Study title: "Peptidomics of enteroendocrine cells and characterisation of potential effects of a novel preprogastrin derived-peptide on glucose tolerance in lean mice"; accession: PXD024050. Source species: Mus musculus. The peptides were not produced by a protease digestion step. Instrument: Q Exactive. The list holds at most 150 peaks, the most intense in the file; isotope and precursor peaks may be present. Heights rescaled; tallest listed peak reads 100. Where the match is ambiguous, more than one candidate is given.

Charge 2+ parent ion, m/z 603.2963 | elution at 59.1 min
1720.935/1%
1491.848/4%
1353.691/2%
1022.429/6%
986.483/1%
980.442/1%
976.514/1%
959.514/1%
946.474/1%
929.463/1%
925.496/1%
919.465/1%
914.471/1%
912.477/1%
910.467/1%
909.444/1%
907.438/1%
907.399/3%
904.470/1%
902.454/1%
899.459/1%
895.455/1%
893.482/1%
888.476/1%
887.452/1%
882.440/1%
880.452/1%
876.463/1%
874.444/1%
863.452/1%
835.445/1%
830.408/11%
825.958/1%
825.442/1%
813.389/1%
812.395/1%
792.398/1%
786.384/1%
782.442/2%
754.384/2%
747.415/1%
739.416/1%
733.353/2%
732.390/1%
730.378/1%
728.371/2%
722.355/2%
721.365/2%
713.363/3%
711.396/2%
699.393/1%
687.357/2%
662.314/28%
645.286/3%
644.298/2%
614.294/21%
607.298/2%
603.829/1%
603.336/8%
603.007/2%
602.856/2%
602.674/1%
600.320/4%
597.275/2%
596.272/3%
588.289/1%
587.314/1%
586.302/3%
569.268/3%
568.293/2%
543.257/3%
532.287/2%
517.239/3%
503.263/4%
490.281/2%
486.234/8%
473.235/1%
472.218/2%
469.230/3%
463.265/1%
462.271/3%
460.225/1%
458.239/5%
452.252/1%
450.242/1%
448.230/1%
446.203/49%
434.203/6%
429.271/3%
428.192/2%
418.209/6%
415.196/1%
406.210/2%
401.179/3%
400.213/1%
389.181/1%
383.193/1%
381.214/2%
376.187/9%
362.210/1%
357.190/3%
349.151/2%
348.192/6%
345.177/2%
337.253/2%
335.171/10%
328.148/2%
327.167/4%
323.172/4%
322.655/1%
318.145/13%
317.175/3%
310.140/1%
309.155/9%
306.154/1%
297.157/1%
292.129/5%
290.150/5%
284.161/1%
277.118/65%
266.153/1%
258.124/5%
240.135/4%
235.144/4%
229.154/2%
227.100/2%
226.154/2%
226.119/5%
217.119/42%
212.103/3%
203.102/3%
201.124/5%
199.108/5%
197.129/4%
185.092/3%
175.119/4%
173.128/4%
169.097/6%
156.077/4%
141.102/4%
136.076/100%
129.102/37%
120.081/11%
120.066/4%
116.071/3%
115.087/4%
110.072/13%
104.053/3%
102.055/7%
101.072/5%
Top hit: (+42.01)-AYVPAPGYQPT (99%)
PTMs: acetylation on the N-terminus | Chemical formula: C57H80N12O17 | Calculated mass: 1204.5764 Da | Mass error: +1.3 ppm | Explained intensity: 58%
Annotation: Imm-Q (101.072) | y1-H2O (102.055) | y1 (120.066) | Imm-Y (136.076) | int PA-CO (141.102) | int PA (169.097) | int VP (197.129) | y2-H2O (199.108) | y2 (217.119) | int QP (226.119) | int PAP (266.153) | b2 (277.118) | int YQ (292.129) | int PGY (318.145) | int PAPG (323.172) | y3-H2O (327.167) | y3-NH3 (328.148) | y3 (345.177) | a3 (348.192) | int GYQ (349.151) | b3 (376.187) | int YQP (389.181) | int PGYQ (446.203) | b4 (473.235) | int PAPGY (486.234) | int PGYQP (543.257) | int PAPGYQ (614.294) | y6-H2O (644.298) | y6-NH3 (645.286) | y6 (662.314) | y7 (733.353) | y8-H2O (812.395) | y8 (830.408)